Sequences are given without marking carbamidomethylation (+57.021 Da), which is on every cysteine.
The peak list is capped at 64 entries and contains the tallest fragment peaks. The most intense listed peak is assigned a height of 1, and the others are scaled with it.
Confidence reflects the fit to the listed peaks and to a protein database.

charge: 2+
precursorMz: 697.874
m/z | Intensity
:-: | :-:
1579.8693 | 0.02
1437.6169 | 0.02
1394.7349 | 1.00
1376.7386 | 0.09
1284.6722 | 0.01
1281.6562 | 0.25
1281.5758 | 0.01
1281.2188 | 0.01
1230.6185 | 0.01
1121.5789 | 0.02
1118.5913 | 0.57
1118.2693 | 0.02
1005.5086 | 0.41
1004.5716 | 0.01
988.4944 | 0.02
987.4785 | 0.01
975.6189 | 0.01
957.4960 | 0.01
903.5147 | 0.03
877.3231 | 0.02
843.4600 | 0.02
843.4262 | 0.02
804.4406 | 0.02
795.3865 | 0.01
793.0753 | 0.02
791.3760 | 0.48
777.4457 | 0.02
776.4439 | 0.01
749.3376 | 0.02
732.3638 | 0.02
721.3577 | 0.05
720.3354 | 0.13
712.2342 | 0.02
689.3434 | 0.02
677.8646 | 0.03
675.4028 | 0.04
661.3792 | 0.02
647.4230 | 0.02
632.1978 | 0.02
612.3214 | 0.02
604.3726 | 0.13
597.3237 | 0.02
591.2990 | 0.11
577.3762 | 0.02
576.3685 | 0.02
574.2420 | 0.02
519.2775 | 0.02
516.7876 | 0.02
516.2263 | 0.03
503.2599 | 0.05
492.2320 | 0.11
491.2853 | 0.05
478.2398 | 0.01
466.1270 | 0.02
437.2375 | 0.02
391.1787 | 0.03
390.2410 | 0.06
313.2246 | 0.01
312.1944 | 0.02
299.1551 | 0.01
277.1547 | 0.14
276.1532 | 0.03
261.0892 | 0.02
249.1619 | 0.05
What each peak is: 276.1532 -> y2 +EK, 391.1787 -> y3 +D, 492.2320 -> y4 +T, 591.2990 -> y5 +V, 720.3354 -> y6 +E, 791.3760 -> y7 +A, 1005.5086 -> y8 +K[hydroxyisobutyryl], 503.2599 -> y8^2+, 1118.5913 -> y9 +L, 1281.6562 -> y10 +Y, 277.1547 -> b2 +IY, 390.2410 -> b3 +L, 604.3726 -> b4 +K[hydroxyisobutyryl], 675.4028 -> b5 +A, 804.4406 -> b6 +E, 903.5147 -> b7 +V, 1004.5716 -> b8 +T, 988.4944 -> y8-NH3, 1230.6185 -> b10-H2O, 249.1619 -> a2, 1394.7349 -> p, 491.2853 -> YLK[hydroxyisobutyryl] internal
Matches: {"IYLK[hydroxyisobutyryl]AEVTDEK": "90%"}
PTMs: hydroxyisobutyrylation on K4
Chemical formula: C63H103N13O22
Theoretical neutral mass: 1393.7341 Da
Bonds covered: 9 of 10
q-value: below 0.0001
Source protein: Protein kinase C alpha type (Prkca, P20444)
Residues: 162-172

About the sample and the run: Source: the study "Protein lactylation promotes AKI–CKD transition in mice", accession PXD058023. Taxonomy: Mus musculus. The sample: material: kidney. Digest: trypsin. The instrument was timsTOF Pro. Peaks come from MaxQuant's processed lists, in which most multiply charged fragments are given as 1+.